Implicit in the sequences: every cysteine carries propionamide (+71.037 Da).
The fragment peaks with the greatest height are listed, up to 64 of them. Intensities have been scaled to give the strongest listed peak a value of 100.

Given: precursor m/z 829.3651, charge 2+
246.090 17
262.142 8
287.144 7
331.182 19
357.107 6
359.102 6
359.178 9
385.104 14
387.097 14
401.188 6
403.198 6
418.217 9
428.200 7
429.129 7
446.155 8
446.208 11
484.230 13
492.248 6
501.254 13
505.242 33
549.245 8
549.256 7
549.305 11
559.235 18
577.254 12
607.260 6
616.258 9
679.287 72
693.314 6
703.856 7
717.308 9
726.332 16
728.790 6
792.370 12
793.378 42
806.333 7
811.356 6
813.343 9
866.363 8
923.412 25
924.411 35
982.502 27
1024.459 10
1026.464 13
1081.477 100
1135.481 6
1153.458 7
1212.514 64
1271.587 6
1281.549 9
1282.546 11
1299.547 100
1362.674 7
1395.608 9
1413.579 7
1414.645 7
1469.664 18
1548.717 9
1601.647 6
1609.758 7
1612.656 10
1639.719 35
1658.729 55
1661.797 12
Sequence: GMGLSMGTMICGWDK
Est. probability: 99%
Error: +1.5 ppm; Intensity explained: 57%; Backbone bonds with an ion: 11 of 14; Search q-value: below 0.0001; Source protein: Proteasome subunit beta type-5 (PSMB5, P28074); Protein positions: 151-165; Organism: Homo sapiens; Neutral mass: 1656.716 Da
Identified fragments: 246.09 b3; 262.14 y2; 331.18 a4; 359.18 b4; 428.20 b5-H2O; 446.21 b5; 505.24 y4; 549.26 a6; 559.24 b6-H2O; 577.25 b6; 616.26 b7-H2O; 679.29 y5; 717.31 b8-H2O; 726.33 y13-H2O²⁺; 792.37 y6; 866.36 b9; 923.41 y7; 1024.46 y8; 1081.48 y9; 1135.48 b11-H2O; 1212.51 y10; 1281.55 y11-H2O; 1282.55 y11-NH3; 1299.55 y11; 1395.61 y12-NH3; 1469.66 y13

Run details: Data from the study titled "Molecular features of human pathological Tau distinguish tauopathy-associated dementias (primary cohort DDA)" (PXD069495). Taxonomy: Homo sapiens. Experimental condition: material: cerebral cortex; clinical group: chronic traumatic encephalopathy; extract: sarkosyl-insoluble fraction. The digest was prepared with trypsin. The measurements were made on timsTOF Pro.